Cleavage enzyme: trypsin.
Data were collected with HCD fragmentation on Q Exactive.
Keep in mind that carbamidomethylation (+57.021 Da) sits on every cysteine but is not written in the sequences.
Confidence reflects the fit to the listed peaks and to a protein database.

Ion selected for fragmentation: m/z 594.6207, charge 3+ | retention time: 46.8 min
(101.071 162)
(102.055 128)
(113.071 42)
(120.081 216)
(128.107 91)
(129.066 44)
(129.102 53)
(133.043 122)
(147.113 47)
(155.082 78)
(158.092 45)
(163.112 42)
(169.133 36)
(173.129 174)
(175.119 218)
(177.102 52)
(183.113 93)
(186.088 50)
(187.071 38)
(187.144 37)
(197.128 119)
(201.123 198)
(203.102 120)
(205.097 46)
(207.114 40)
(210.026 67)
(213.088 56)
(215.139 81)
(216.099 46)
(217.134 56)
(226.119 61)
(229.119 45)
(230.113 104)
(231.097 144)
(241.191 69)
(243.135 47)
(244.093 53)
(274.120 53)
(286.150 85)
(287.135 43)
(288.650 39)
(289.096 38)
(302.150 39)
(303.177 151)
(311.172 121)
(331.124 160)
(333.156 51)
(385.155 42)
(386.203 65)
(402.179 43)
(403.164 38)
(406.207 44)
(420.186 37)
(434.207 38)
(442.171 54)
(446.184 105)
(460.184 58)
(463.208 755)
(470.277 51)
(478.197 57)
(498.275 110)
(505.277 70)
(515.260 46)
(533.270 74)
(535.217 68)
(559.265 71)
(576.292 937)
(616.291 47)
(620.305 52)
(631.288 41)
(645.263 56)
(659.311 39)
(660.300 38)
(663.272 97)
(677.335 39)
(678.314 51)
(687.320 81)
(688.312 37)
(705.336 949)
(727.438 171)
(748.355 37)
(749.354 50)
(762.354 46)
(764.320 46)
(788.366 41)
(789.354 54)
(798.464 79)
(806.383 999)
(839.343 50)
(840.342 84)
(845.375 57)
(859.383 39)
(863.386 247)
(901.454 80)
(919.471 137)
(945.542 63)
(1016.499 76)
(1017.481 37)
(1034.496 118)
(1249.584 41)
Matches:
1) VTQGFSGADLTEICQR, probability 0.99
Calculated monoisotopic mass: 1780.8414 Da; Backbone bonds with an ion: 12 of 15; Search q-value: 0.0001; Order taken from the database: V1-T2, Q3-G4, G7-A8
Fragment annotation: y1 +R (175.119), y2 +Q (303.177), y3 +C (463.208), y4 +I (576.292), y4++ (288.650), y5 +E (705.336), y6 +T (806.383), y7 +L (919.471), y8 +D (1034.496), y11 +SGA (1249.584), b2 +VT (201.123), b4 +QG (386.203), b5 +F (533.270), b6 +S (620.305), b9 +GAD (863.386), y1-NH3 (158.092), y2-NH3 (286.150), y3-NH3 (446.184), y4-NH3 (559.265), y5-H2O (687.320), y5-NH3 (688.312), y6-H2O (788.366), y6-NH3 (789.354), y7-H2O (901.454), y11-H2O++ (616.291), b2-H2O (183.113), b3-H2O (311.172), b5-H2O (515.260), b7-H2O (659.311), b7-NH3 (660.300), b9-H2O (845.375), a2 (173.129), a5 (505.277), internal GA (129.066), internal GF-CO (177.102), internal QG (186.088), internal AD (187.071), internal LT-CO (187.144), internal LT-H2O (197.128), internal TE-CO (203.102), internal GF (205.097), internal TE-H2O (213.088), internal LT (215.139), internal SGA (216.099), internal DL (229.119), internal TQ (230.113), internal TE (231.097), internal EI (243.135), internal GAD (244.093), internal IC (274.120), internal TQG (287.135), internal CQ (289.096), internal SGAD (331.124), internal QGF (333.156), internal EIC-H2O (385.155), internal ICQ (402.179), internal EIC (403.164), internal QGFS (420.186), imm(Q) (101.071), imm(E) (102.055), imm(F) (120.081), imm(C(cam)) (133.043)